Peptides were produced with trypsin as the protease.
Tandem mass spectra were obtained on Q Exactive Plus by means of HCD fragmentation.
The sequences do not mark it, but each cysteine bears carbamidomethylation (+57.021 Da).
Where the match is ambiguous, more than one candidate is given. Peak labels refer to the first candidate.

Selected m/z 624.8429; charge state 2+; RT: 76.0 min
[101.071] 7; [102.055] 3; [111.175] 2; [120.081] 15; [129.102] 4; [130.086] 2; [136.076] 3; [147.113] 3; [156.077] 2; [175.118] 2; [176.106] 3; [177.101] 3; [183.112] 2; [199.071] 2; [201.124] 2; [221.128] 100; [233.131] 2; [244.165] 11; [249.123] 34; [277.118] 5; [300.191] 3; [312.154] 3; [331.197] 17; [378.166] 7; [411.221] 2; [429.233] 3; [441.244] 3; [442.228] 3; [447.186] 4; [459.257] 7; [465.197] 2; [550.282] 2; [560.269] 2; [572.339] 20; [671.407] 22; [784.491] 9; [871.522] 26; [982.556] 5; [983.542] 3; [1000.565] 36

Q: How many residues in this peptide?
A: Peptide length = 11 residues.

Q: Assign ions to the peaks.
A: 221.128 -> a2; 1000.565 -> y9; 249.123 -> b2; 871.522 -> y8; 671.407 -> y6; 572.339 -> y5; 331.197 -> y3; 120.081 -> imm F; 244.165 -> y2; 784.491 -> y7; 101.071 -> imm Q; 378.166 -> b3; 459.257 -> y4; 982.556 -> y9-H2O; 277.118 -> FE internal; 129.102 -> y1-H2O; 447.186 -> b4-H2O; 147.113 -> y1; 102.055 -> imm E; 442.228 -> y4-NH3; 441.244 -> y4-H2O; 300.191 -> SLV internal; 983.542 -> y9-NH3; 429.233 -> ESLV internal; 201.124 -> SL internal; 560.269 -> b5-H2O; 465.197 -> b4; 130.086 -> y1-NH3; 183.112 -> SL-H2O internal

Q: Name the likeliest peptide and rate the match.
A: TFESLVLQSPK (confidence 99%)